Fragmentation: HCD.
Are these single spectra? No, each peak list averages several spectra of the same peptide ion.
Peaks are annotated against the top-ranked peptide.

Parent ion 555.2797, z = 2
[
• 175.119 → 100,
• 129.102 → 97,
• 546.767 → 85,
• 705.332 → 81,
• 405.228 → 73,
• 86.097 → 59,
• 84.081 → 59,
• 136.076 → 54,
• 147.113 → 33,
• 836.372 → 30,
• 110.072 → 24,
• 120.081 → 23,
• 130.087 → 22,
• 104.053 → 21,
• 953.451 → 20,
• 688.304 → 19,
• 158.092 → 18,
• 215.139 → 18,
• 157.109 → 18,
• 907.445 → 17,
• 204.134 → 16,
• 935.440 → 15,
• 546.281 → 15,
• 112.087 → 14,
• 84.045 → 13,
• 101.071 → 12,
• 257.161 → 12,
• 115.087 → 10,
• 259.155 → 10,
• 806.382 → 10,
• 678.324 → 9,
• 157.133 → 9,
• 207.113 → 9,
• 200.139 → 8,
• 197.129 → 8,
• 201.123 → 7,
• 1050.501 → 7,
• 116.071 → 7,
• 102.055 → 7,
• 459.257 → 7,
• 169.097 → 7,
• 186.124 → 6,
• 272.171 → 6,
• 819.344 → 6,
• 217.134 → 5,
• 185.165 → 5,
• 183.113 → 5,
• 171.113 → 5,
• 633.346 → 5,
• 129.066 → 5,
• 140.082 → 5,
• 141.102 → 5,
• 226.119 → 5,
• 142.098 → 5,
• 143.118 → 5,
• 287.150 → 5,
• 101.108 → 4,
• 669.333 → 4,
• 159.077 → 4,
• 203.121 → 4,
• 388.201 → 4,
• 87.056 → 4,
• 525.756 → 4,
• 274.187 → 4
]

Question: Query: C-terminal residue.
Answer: R, arginine.

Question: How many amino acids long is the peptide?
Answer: Its length is 9 residues.

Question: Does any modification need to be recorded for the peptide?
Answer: No, nothing to report.

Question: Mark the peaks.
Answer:
m/z 175.119: y1
m/z 546.767: precursor-NH3(2+)
m/z 705.332: b6
m/z 405.228: y3
m/z 836.372: b7
m/z 120.081: immonium F
m/z 104.053: immonium M
m/z 953.451: y8
m/z 688.304: b6-NH3
m/z 158.092: y1-NH3
m/z 157.109: y1-H2O
m/z 907.445: a8
m/z 935.440: b8
m/z 112.087: immonium R-NH3
m/z 84.045: immonium Q-NH3
m/z 101.071: immonium Q
m/z 257.161: y2-NH3
m/z 806.382: y7
m/z 678.324: y6
m/z 819.344: b7-NH3
m/z 287.150: b2-NH3
m/z 159.077: internal AS
m/z 388.201: y3-NH3
m/z 274.187: y2

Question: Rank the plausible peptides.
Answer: RFQASDMVR 99%

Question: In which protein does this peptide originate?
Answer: Elongation factor 4 (lepA, P60785), residues 474 to 482.